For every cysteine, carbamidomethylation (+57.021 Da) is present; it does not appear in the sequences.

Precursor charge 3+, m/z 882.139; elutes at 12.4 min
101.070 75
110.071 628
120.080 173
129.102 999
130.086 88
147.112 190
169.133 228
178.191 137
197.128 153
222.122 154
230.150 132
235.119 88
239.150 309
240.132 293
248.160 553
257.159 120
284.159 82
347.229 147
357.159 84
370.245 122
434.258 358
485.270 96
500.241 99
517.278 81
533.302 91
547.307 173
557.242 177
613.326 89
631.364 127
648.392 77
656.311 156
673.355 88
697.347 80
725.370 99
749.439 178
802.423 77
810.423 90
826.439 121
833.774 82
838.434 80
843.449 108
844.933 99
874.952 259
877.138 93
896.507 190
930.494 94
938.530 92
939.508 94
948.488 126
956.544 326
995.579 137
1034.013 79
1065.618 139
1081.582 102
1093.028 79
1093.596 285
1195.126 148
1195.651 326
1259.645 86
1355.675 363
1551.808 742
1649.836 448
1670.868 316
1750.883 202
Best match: KQLDSTIGIHPVCAEVFTTLSVTK
Conf.: 0.99
Matched intensity: 81%
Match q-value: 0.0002
Observed mass: 2643.395 Da
Order not shown by the fragments: K1-Q2, S5-T6, I7-G8, P11-V12, A14-E15, T19-L20
Fragment matches: 129.102 = y1-H2O, 1551.808 = y14, 110.071 = imm. H, 248.160 = y2, 1649.836 = b15, 1355.675 = y12, 434.258 = y4, 956.544 = b9, 1195.651 = y11, 1670.868 = y15-H2O, 239.150 = b2-H2O, 240.132 = b2-NH3, 1093.596 = b10, 874.952 = b16^2, 169.133 = int PV-CO, 147.112 = y1, 896.507 = y8, 749.439 = y7, 547.307 = b10^2, 120.080 = b2-H2O^2, 656.311 = int PVCAEV, 197.128 = int PV, 347.229 = y3, 995.579 = y9, 230.150 = y2-H2O, 631.364 = y6-NH3, 948.488 = b17^2, 370.245 = b3, 826.439 = b8-NH3, 257.159 = b2, 843.449 = b8, 844.933 = y15^2, 725.370 = b13^2, 485.270 = b4, 939.508 = b9-NH3, 938.530 = b9-H2O, 235.119 = int HP, 673.355 = b6, 130.086 = y1-NH3, 357.159 = int PVC, 648.392 = y6, 101.070 = imm. Q

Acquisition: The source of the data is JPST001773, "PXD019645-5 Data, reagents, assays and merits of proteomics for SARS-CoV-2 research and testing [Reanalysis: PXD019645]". Proteins were digested with trypsin. Measurements were performed with Orbitrap Fusion Lumos as the instrument.